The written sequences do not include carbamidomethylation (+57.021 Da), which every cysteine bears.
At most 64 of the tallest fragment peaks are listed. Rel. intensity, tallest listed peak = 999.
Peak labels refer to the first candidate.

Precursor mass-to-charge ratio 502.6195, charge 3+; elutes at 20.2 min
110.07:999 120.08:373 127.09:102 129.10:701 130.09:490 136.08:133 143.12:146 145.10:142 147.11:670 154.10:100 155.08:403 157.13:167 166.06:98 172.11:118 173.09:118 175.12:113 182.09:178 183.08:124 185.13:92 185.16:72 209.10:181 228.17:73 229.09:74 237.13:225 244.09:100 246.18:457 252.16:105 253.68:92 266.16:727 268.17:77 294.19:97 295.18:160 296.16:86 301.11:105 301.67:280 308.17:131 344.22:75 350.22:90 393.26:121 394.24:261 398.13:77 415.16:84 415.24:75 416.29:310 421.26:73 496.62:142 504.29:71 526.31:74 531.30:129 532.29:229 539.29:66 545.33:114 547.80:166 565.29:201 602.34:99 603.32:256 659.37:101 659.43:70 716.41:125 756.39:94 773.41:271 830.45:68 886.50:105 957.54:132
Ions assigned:
147.11: y1
246.18: y2
416.29: y4
545.33: y5
659.37: y6
773.41: y7
886.50: y8
957.54: y9
547.80: y10(2+)
129.10: y1-18
130.09: y1-17
228.17: y2-18
756.39: y7-17
539.29: y10-17(2+)
182.09: b2-18
183.08: b2-17
295.18: b3-18
296.16: b3-17
394.24: b4-18
531.30: b5-18
532.29: b5-17
266.16: b5-18(2+)
602.34: b6-18
603.32: b6-17
301.67: b6-18(2+)
716.41: b7-17
830.45: b8-17
415.24: b8-18(2+)
565.29: b11-18(2+)
172.11: a2
496.62: precursor-18(3+)
157.13: internal-AI-28
185.13: internal-AI
209.10: internal-HA
229.09: internal-NN
237.13: internal-VH
244.09: internal-NE
301.11: internal-NEG
308.17: internal-VHA
350.22: internal-IVH
415.16: internal-NNEG
421.26: internal-AIVH
110.07: immonium H
What it could be:
1) QAIVHAINNEGIVK (prob. 99%)
Elemental formula: C66H112N20O20; Precursor mass error: +0.3 ppm; Share of listed intensity explained: 78%; Bond coverage: 9 of 13; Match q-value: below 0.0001; Taxon: Aliivibrio salmonicida; Order not fixed by the main ion series: Q1-V4, G11-I12

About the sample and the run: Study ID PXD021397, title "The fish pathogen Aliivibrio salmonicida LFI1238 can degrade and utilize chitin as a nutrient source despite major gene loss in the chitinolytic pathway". In terms of species, the sample is from Aliivibrio salmonicida LFI1238. The digestion used trypsin. Mass spectrometer: Q Exactive. Fragmentation method: HCD.